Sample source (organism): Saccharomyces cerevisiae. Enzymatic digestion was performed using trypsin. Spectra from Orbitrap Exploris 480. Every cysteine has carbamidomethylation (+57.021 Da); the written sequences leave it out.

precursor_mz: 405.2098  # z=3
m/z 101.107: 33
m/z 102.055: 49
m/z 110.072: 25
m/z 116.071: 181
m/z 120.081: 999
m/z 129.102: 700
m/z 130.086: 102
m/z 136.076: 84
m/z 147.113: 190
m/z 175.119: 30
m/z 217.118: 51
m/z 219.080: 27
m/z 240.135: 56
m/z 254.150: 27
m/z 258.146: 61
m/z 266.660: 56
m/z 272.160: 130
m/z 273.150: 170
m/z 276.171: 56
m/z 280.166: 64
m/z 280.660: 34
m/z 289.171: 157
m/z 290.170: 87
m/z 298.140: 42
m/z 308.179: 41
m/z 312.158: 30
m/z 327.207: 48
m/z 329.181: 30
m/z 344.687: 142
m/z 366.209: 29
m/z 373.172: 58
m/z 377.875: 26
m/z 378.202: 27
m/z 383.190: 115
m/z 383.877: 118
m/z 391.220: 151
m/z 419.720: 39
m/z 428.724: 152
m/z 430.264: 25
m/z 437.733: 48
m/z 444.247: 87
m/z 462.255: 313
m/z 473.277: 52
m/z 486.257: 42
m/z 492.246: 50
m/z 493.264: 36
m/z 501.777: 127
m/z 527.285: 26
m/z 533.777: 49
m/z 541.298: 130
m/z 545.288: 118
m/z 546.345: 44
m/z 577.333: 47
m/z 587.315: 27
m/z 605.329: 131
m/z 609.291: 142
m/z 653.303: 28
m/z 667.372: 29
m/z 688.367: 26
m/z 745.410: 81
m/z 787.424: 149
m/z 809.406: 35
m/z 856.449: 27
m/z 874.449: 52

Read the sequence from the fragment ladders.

The precursor has m/z 405.2098 and charge 3+, which gives a neutral mass of 1212.608 Da.

With water plus a proton (19.018) as the starting point, the y ladder from the C-terminus reads:
y1 147.113: +128.095 = K
y2 290.170: +143.057 = E(+14.02)
y3 391.220: +101.050 = T
y4 462.255: +71.035 = A
y5 609.291: +147.036 = M(+15.99)
y7 809.406: +200.115 = a gap consistent with L/I + S, or T + V
The gap from the last y ion to the whole peptide (MH+) is 404.21, which corresponds to an unread stretch

Starting from a proton (1.007), the b series reads from the N-terminus:
b2 276.171: +275.164 = a gap consistent with F + K
b4 492.246: +216.075 = a gap consistent with D + T, or E + S
b5 605.329: +113.083 = L/I

Between the cleavages of b 276.171 and y 809.406, by the precursor mass: 129.05 = E
Between the cleavages of b 492.246 and y 809.406, by the precursor mass: 87.03 = S

These steps get as far as [275.164 Da]ESLM[Oxidation]ATE[Methyl]K, leaving the gaps open. L stands for leucine or isoleucine, which have the same mass.

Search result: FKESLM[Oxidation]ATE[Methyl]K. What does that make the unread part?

FK accounts for the 275.164 gap (calc. 275.163).
The whole peptide comes to 1212.606 Da, against 1212.608 measured.

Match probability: 90%
Fragment ions:
- y1 +K, 147.113
- y2 +E[Methyl], 290.170
- y3 +T, 391.220
- y4 +A, 462.255
- y5 +M[Oxidation], 609.291
- y7 +SL, 809.406
- y9++ +KE, 533.777
- b2 +FK, 276.171
- b4 +ES, 492.246
- b5 +L, 605.329
- y1-H2O, 129.102
- y1-NH3, 130.086
- y2-H2O, 272.160
- y4-H2O, 444.247
- y7-CH4SO, 745.410
- y8-CH4SO, 874.449
- y9-CH4SO++, 501.777
- b5-H2O, 587.315
- b6-CH4SO, 688.367
- a5, 577.333
- prec-CH4SO+++, 383.877
- internal-M[Oxidation]A, 219.080
- internal-KE-H2O, 240.135
- internal-KE, 258.146
- immonium K, 101.107
- immonium E, 102.055
- immonium F, 120.081